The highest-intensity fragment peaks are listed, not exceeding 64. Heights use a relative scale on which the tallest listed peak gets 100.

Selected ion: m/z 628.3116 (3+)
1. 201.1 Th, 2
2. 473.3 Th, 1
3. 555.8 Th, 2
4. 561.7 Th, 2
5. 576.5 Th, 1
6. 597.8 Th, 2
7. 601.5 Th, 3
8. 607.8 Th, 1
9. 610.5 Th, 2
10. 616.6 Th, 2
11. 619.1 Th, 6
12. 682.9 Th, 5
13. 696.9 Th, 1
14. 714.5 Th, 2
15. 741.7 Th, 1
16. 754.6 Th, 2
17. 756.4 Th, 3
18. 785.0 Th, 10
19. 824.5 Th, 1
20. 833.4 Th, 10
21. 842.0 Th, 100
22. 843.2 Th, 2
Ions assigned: 601.5 (y5), 682.9 (y12++), 756.4 (y13++), 785.0 (y14++ or b15++), 842.0 (y15++)
Peptide: TVNGFGIDHDILQASC[Carbamidomethyl]K[Label:13C(6)15N(2)]
P(correct): 0.99
Chemical formula: C74[13C]6H127N21[15N]2O27S
Intensity explained: 75%
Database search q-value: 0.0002
From protein: 2-isopropylmalate synthase (leuA, A6QIQ3)
Protein's organism: Staphylococcus aureus
Order not shown by the fragments: T1-V2, N3-G4, G6-L12, Q13-K17

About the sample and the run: This one is from Staphylococcus aureus subsp. aureus str. Newman. Sample conditions: strain: Newman; material: cells; medium: chemically defined medium without methionine; treatment: methionine addition after methionine deprivation; dose: 10 mM methionine. The sample was digested using trypsin. Low-resolution MS/MS; allow 0.5 m/z on fragment masses.